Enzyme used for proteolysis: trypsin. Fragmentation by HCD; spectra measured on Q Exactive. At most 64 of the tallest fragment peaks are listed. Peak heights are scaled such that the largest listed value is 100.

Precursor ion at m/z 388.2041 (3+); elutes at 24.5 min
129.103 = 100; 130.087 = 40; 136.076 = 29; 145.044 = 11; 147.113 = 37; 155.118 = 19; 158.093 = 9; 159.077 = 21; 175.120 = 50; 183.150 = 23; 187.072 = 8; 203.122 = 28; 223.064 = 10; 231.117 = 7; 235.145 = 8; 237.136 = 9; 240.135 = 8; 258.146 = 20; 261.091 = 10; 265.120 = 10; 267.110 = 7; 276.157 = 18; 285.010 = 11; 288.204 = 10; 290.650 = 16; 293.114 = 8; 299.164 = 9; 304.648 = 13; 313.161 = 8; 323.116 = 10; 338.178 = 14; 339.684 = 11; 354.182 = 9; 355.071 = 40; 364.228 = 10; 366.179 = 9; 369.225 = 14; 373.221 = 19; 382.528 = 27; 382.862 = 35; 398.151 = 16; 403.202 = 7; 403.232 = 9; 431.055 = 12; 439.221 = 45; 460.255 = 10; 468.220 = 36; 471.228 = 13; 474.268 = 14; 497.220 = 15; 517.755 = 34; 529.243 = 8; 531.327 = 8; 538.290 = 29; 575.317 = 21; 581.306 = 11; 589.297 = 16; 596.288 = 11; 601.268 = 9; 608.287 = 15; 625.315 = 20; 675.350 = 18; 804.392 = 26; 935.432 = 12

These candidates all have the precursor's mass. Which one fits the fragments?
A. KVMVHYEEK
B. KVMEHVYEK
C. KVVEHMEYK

B, namely KVMEHVYEK.

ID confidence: 99%
Labelled peaks:
y1-H2O 129.103
y1-NH3 130.087
immonium Y 136.076
y1 147.113
y2-H2O 258.146
y2 276.157
b5-NH3(2+) 304.648
b5(2+) 313.161
y5(2+) 338.178
b6-NH3(2+) 354.182
internal-EHV 366.179
precursor-NH3(3+) 382.528
precursor-NH3(3+) isotope 382.862
internal-MEH 398.151
y3 439.221
y7(2+) 468.220
b4-NH3 471.228
internal-VMEH 497.220
y8(2+) 517.755
internal-EHVY 529.243
y4 538.290
b5-NH3 608.287
b5 625.315
y5 675.350
y6 804.392
y7 935.432